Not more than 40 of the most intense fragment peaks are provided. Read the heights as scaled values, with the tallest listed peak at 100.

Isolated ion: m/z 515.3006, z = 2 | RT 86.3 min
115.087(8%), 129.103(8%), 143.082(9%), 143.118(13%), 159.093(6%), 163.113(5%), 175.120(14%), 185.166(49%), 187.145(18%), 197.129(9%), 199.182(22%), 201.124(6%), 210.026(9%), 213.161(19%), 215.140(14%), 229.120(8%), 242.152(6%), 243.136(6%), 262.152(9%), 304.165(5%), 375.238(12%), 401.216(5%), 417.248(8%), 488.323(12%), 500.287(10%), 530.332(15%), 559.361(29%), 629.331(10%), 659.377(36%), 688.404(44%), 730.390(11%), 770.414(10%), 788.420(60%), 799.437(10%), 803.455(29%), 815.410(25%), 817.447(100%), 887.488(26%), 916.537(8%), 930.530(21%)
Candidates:
* VLEEALLSR 0.99
Elemental formula: C45H80N12O15; Calculated monoisotopic mass: 1028.5866 Da; Error: +0.0 ppm; Matched intensity: 48%; Bonds covered: 8 of 8; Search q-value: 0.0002; Taxon: Homo sapiens; Measured neutral mass: 1028.587 Da
Labelled peaks:
y1+: 175.12
a2+: 185.17
int LS: 201.12
b2+: 213.16
int LE-CO: 215.14
int LE: 243.14
y2+: 262.15
y3+: 375.24
y4+: 488.32
y5+: 559.36
y6+: 688.40
y7-H2O+: 799.44
y7+: 817.45
y8+: 930.53

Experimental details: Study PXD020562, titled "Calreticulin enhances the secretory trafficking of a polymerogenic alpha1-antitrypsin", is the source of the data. The analysed material came from Homo sapiens. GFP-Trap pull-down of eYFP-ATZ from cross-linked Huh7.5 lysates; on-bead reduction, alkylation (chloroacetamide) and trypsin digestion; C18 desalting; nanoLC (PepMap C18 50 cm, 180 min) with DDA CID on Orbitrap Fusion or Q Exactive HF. Experimental condition: strain: Huh7.5; material: hepatoma cells; treatment: transfected with eYFP-ATZ; extract: GFP-Trap pull-down of eYFP-ATZ. Cleaved with trypsin. The data were collected using HCD fragmentation.